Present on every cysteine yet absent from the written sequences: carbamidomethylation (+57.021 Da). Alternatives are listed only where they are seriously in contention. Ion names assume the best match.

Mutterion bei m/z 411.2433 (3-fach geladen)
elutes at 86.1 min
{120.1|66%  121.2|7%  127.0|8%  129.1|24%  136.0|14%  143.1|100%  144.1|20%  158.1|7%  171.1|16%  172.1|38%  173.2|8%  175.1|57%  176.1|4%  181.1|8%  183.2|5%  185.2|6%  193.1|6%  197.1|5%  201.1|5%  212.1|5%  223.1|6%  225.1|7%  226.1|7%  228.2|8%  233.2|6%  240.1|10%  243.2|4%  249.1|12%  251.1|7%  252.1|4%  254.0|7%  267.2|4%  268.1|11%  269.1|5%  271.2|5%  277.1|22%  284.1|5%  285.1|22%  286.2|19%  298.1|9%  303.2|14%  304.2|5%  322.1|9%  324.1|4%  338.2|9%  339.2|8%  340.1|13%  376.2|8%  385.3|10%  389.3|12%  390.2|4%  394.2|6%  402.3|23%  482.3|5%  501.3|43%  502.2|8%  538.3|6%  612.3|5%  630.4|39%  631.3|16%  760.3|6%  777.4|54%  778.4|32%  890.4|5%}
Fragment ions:
175.1,y1
303.2,y2
402.3,y3
501.3,y4
251.1,y4^2
630.4,y5
777.4,y6
389.3,y6^2
890.4,y7
171.1,b2
285.1,b3
228.2,b5^2
158.1,y1-NH3
385.3,y3-NH3
612.3,y5-H2O
267.2,b3-H2O
268.1,b3-NH3
324.1,b4-H2O
143.1,a2
120.1,F immonium
502.2,y4 iso1
631.3,y5 iso1
778.4,y6 iso1
Proposed sequence: AVNGLFEVVKR
Est. probability: 0.99
Other candidates: nothing close
Mods: none
Chemical formula: C56H94N16O15
Mass error: -0.3 ppm
Intensity explained: 60%
Cleavages seen: 9 of 10
Protein match: Oligopeptidase A (prlC, P27298)
Measured neutral mass: 1230.708 Da

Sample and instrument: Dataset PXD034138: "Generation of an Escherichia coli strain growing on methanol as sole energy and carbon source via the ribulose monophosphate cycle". The sample originates from Escherichia coli. Conditions of this sample: material: cells. enzyme=trypsin. Data acquired on Orbitrap Fusion Lumos. Fragment masses are of low resolution, good to about 0.5 m/z.